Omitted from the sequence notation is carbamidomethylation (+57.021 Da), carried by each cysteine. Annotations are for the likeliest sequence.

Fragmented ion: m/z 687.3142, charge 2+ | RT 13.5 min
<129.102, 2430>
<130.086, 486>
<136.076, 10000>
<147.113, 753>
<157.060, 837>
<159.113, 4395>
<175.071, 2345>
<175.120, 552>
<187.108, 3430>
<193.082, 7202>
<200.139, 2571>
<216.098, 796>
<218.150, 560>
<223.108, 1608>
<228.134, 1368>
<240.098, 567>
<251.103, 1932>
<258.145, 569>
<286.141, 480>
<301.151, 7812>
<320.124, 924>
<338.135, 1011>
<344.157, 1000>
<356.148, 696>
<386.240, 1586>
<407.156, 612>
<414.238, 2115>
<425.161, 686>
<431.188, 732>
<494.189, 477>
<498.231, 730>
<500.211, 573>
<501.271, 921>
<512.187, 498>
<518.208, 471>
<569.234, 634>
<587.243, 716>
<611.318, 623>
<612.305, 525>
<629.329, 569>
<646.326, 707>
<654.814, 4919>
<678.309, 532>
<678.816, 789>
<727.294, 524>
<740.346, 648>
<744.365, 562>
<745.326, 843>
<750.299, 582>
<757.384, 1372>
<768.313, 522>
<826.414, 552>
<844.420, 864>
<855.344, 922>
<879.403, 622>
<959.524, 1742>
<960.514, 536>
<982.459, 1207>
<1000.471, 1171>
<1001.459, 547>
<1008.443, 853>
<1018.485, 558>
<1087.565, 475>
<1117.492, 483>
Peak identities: {"y2 +SS": 193.082, "y3 +Y": 356.148, "b2 +SV": 187.108, "b3 +N": 301.151, "b4 +I": 414.238, "b5 +S": 501.271, "b6 +Q": 629.329, "b7 +Q": 757.384, "b8 +S": 844.420, "b10 +SS": 1018.485, "y2-H2O": 175.071, "y3-H2O": 338.135, "y4-H2O": 425.161, "y7-H2O": 727.294, "y8-H2O": 855.344, "b6-H2O": 611.318, "b6-NH3": 612.305, "b7-NH3": 740.346, "b8-H2O": 826.414, "b10-H2O": 1000.471, "b10-NH3": 1001.459, "a2": 159.113, "a4": 386.240, "p-H2O++": 678.309, "internal-NI-CO": 200.139, "internal-SQ": 216.098, "internal-SY-CO": 223.108, "internal-NI": 228.134, "internal-SY": 251.103, "internal-SQQ": 344.157, "internal-SQQS": 431.188, "Y immonium": 136.076, "p-H2O++ 13C": 678.816}
Sequence: SVNISQQSSSYSS
How sure: 99%
Modified residues: none
Bonds covered: 9 of 12
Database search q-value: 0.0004
Neutral mass: 1372.614 Da
Residues whose order the peaks leave open: S1-V2

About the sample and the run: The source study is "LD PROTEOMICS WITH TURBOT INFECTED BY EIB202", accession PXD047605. The sample was prepared from Scophthalmus maximus. Sample details: material: liver lipid droplets; time: 48 hours post-injection; treatment: PBS injection (control). Protease: trypsin. The fragmentation method was HCD, and the measurements were made on Q Exactive HF.